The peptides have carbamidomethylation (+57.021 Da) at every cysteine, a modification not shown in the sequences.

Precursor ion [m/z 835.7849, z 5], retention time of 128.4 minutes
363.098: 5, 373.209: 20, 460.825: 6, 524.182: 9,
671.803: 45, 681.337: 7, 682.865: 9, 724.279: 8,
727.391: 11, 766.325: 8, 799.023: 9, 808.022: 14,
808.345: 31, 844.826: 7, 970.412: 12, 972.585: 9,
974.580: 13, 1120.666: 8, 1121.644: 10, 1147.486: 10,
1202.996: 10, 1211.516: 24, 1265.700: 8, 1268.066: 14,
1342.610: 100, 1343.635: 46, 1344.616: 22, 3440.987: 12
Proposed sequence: CSDYDSDGSHDLIGTFHTTLAQLQAVPAEFECVHPEK (possible, 60%)
Observed mass: 4173.888 Da
Peak annotations: 363.098 b3 | 373.209 y3 | 671.803 y11²⁺ | 724.279 b13-H2O²⁺ | 808.022 b22³⁺ | 1147.486 b21²⁺ | 1202.996 b22-NH3²⁺ | 1211.516 b22²⁺ | 1268.066 b23²⁺ | 1342.610 y11

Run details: Sampled organism(s): Mus musculus. Lysis in 100 mM sodium carbonate; 20,000 g pellet as membrane fraction solubilised in RIPA; FASP digestion with trypsin/LysC; nano-LC C18 EASY-Spray column on Q Exactive, label-free (LFQ). The sample: strain: LLCsr; tumor type: lung cancer; extract: membrane-enriched fraction. Proteolytic enzyme: trypsin. Instrument = Q Exactive; fragmentation = HCD.